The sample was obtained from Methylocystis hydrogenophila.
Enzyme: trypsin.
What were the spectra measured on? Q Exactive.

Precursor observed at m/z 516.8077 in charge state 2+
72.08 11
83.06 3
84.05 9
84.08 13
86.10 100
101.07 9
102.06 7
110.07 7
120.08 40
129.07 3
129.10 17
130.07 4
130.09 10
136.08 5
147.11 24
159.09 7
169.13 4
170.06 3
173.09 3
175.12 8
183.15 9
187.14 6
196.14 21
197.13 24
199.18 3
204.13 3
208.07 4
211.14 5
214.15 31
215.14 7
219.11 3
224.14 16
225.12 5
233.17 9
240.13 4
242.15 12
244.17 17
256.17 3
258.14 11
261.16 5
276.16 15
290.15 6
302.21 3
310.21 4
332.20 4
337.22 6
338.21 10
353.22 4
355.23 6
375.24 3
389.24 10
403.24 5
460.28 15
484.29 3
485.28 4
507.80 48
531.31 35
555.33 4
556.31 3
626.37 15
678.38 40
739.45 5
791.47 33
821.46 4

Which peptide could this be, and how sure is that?
1) QLLFAALEK | very strong, 99%

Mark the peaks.
| m/z | ion |
|---|---|
| 84.05 | immonium E-H2O |
| 84.08 | immonium K-NH3 |
| 86.10 | immonium L/I |
| 101.07 | a1 |
| 102.06 | immonium E |
| 120.08 | immonium F |
| 129.10 | y1-H2O |
| 130.09 | y1-NH3 |
| 147.11 | y1 |
| 214.15 | a2 |
| 219.11 | internal-FA |
| 224.14 | b2-H2O |
| 225.12 | b2-NH3 |
| 233.17 | internal-LF-CO |
| 242.15 | b2 |
| 256.17 | internal-AAL |
| 258.14 | y2-H2O |
| 261.16 | internal-LF |
| 276.16 | y2 |
| 290.15 | internal-FAA |
| 332.20 | internal-LFA |
| 337.22 | b3-H2O |
| 338.21 | b3-NH3 |
| 355.23 | b3 |
| 389.24 | y3 |
| 403.24 | internal-LFAA |
| 460.28 | y4 |
| 484.29 | b4-H2O |
| 485.28 | b4-NH3 |
| 507.80 | parent-H2O++ |
| 531.31 | y5 |
| 555.33 | b5-H2O |
| 556.31 | b5-NH3 |
| 626.37 | b6-H2O |
| 678.38 | y6 |
| 739.45 | b7-H2O |
| 791.47 | y7 |

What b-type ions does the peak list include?
b2 and b3.